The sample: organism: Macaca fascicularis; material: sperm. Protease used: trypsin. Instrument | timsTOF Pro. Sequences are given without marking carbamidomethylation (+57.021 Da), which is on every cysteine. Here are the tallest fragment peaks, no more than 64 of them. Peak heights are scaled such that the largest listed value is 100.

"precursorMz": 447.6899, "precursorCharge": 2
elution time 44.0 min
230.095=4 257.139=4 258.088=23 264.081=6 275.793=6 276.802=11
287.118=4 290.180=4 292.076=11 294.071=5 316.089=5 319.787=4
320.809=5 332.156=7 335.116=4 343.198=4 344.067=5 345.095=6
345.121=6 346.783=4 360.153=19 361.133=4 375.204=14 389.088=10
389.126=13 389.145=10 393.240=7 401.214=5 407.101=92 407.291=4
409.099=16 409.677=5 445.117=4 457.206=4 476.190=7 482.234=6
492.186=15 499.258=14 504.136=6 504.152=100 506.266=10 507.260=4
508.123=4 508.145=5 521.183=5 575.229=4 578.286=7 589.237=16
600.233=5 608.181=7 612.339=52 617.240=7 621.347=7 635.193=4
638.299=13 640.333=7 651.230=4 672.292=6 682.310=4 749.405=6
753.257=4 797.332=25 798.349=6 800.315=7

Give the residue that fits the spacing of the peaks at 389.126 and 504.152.
Delta = 115.026; match: aspartate (D) (residue mass 115.027).

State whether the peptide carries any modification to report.
No modifications to list.

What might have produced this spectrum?
PCMDIMK (high)

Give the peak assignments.
506.266 y4; 797.332 y6; 258.088 b2; 389.126 b3; 504.152 b4; 617.240 b5; 230.095 a2; 361.133 a3; 360.153 MDI internal; 407.101 CMD internal

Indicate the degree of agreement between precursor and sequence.
Calculated m/z 447.6977 implies an error of -17.5 ppm.

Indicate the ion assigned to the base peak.
mz=504.152; ion=b4; description=the first 4 residues (PCMD), charge 1+

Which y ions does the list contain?
y4 and y6.